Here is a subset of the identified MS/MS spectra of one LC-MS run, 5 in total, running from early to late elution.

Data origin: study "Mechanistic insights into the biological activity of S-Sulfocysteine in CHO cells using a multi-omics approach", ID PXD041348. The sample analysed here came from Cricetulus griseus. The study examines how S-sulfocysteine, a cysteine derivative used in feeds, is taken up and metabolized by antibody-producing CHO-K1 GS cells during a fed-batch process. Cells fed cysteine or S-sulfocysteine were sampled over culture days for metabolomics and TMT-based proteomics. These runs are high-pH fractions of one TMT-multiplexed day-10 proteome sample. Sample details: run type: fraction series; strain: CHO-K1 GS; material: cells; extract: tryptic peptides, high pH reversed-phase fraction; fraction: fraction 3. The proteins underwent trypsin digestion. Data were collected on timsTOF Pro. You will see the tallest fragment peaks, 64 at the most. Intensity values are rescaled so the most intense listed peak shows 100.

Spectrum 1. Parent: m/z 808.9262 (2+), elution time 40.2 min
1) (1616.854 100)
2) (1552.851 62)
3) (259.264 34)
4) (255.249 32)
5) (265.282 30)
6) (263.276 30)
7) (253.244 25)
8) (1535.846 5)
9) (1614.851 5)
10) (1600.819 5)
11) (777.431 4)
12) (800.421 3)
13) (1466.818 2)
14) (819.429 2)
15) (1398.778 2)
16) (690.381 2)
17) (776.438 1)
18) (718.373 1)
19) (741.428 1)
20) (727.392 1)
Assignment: (tmtpro)-NNGGATAM(ox)EK(tmtpro) - 90%
Precursor mass error: -6.6 ppm
Intensity explained: 31%
Observed mass: 1615.838 Da
Matched peaks: [(690.381, "a5"), (718.373, "b5"), (727.392, "y3"), (800.421, "prec-NH3²⁺"), (819.429, "b6"), (1616.854, "prec")]

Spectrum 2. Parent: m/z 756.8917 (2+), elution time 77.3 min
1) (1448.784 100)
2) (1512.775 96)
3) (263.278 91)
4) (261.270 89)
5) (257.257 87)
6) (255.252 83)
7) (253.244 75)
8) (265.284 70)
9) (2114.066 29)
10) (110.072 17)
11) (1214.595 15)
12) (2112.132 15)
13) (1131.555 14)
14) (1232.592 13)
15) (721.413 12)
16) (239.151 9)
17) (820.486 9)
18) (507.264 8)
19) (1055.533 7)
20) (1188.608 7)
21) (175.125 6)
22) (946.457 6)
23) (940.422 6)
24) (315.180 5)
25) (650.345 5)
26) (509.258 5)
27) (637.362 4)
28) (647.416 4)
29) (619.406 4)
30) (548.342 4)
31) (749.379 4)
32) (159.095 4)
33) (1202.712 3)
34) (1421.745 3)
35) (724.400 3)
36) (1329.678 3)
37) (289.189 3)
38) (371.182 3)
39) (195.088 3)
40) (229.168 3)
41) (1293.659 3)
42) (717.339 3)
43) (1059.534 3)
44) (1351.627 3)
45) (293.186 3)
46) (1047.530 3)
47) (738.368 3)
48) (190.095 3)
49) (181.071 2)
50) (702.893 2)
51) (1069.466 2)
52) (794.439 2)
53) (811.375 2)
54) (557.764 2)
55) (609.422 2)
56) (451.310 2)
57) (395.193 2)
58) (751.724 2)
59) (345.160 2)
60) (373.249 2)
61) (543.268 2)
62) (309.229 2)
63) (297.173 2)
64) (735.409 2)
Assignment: (tmtpro)-ATAVM(ox)PDGQFR - 90%
Precursor mass error: -2.5 ppm
Intensity explained: 12%
Observed mass: 1511.769 Da
Matched peaks: [(507.264, "y4"), (548.342, "b3"), (619.406, "a4"), (647.416, "b4"), (794.439, "b5"), (1512.775, "prec")]

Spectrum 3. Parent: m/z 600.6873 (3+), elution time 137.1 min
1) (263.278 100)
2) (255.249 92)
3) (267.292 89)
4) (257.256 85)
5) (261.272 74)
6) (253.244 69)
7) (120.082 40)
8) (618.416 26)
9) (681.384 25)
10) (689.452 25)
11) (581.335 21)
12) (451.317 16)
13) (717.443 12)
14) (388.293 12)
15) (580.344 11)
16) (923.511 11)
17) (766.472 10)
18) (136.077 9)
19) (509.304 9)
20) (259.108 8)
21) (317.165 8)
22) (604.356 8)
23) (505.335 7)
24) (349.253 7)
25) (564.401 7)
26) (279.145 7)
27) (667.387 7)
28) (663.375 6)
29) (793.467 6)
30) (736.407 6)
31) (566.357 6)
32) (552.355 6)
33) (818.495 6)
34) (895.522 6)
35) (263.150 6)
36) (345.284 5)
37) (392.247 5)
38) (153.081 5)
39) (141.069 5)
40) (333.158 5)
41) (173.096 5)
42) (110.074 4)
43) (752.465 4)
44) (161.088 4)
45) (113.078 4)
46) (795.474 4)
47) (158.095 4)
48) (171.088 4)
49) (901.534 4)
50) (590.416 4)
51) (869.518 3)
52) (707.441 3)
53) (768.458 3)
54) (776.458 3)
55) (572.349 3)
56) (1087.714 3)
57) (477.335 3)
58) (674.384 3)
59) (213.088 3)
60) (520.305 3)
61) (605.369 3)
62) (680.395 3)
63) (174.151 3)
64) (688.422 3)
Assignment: (tmtpro)-SILAETEGMLK(tmtpro) - 90%
Precursor mass error: +2.3 ppm
Intensity explained: 11%
Observed mass: 1799.040 Da
Matched peaks: [(392.247, "b1"), (451.317, "y1"), (477.335, "a2"), (505.335, "b2"), (564.401, "y2"), (590.416, "a3"), (618.416, "b3"), (689.452, "b4"), (752.465, "y4"), (818.495, "b5"), (901.534, "b6-H2O")]

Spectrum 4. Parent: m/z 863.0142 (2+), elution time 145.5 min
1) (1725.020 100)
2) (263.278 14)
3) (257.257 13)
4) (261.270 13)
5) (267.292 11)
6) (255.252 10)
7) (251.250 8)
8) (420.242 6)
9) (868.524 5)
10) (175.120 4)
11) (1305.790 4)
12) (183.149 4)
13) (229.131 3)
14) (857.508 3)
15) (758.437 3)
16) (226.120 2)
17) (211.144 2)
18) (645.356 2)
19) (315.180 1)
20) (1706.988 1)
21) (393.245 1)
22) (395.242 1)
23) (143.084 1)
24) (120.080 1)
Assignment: (tmtpro)-DPQLVPILIDAAR - 90%
Precursor mass error: -1.1 ppm
Intensity explained: 61%
Observed mass: 1724.014 Da
Matched peaks: [(175.120, "y1"), (229.131, "y2-NH3"), (420.242, "b1"), (645.356, "b3"), (758.437, "b4"), (857.508, "b5"), (868.524, "y8"), (1305.790, "y12"), (1725.020, "prec")]

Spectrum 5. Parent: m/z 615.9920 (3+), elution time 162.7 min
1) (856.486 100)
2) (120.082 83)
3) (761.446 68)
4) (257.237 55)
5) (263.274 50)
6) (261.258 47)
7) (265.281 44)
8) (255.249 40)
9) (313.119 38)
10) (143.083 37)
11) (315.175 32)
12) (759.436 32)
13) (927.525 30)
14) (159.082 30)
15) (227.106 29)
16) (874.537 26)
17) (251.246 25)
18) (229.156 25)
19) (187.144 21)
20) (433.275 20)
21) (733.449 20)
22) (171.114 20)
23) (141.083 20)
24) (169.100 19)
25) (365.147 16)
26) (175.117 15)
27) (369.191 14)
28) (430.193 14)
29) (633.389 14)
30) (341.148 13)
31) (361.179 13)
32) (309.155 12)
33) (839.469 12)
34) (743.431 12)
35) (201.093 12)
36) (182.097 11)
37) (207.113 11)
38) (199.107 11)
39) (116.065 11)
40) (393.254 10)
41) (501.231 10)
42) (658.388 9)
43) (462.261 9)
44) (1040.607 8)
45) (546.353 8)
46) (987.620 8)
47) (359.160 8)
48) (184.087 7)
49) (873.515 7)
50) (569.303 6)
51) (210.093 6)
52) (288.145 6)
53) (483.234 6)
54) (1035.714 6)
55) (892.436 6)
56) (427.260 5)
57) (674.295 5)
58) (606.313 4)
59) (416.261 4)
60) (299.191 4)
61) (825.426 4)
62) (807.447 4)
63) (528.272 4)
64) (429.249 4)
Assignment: (ac)-ASSAAAASFLAPTLEQLR - 99%
Precursor mass error: -4.9 ppm
Intensity explained: 27%
Organism: Cricetulus griseus
Observed mass: 1844.954 Da
Matched peaks: [(120.082, "immonium F"), (175.117, "y1"), (341.148, "b4-H2O"), (359.160, "b4"), (416.261, "y3"), (429.249, "internal-FLAP"), (430.193, "b5"), (501.231, "b6"), (528.272, "y4-NH3"), (658.388, "y5"), (759.436, "y6"), (839.469, "y7-NH3"), (856.486, "y7"), (927.525, "y8"), (1040.607, "y9")]